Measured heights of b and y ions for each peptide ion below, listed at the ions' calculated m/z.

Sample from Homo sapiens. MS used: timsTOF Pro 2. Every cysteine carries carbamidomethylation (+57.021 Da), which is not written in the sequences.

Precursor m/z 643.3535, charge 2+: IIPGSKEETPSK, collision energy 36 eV
227.175 73 b2
432.245 99 y4
690.330 62 y6
818.425 100 y7
854.462 75 b8
905.457 61 y8
955.509 42 b9
962.479 58 y9
1059.532 95 y10
1172.616 13 y11

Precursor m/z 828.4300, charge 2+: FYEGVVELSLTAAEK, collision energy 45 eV
276.155 100 y2
311.139 87 b2
418.230 76 y4
440.182 65 b3
497.203 27 b4
519.277 53 y5
596.271 67 b5
632.361 43 y6
695.340 68 b6
719.393 37 y7
832.477 77 y8
937.467 84 b8
961.520 85 y9
1060.589 89 y10
1137.583 9 b10
1159.657 54 y11
1216.678 29 y12
1345.721 45 y13

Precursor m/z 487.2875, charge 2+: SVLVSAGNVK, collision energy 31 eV
246.181 32 y2
300.192 29 b3
360.224 28 y3
417.246 32 y4
486.292 12 b5
488.283 32 y5
575.315 100 y6
614.351 24 b7
674.383 84 y7
728.394 15 b8
787.467 41 y8

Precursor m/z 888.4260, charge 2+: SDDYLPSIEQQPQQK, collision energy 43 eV
318.093 100 b3
481.157 74 b4
500.283 33 y4
594.241 47 b5
628.341 50 y5
756.400 61 y6
885.442 59 y7
1182.611 62 y10
1501.681 65 b13

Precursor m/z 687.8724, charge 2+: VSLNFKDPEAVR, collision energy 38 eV
345.224 100 y3
414.235 40 b4
561.303 21 b5
571.320 68 y5
686.347 47 y6
689.398 26 b6
804.425 29 b7
814.442 65 y7
961.510 40 y8
1030.520 19 b9
1075.553 29 y9
1188.637 39 y10
1200.626 39 b11

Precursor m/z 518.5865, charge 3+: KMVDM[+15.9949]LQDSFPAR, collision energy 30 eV
246.156 22 y2
343.209 69 y3
359.211 30 b3
474.238 100 b4
490.277 44 y4
577.309 29 y5
606.275 25 b10^2
621.273 56 b5
690.320 30 b12^2
692.336 80 y6
734.358 53 b6
820.395 80 y7
862.416 6 b7
933.479 18 y8
977.443 29 b8
1064.475 23 b9
1080.514 19 y9
1211.543 9 b10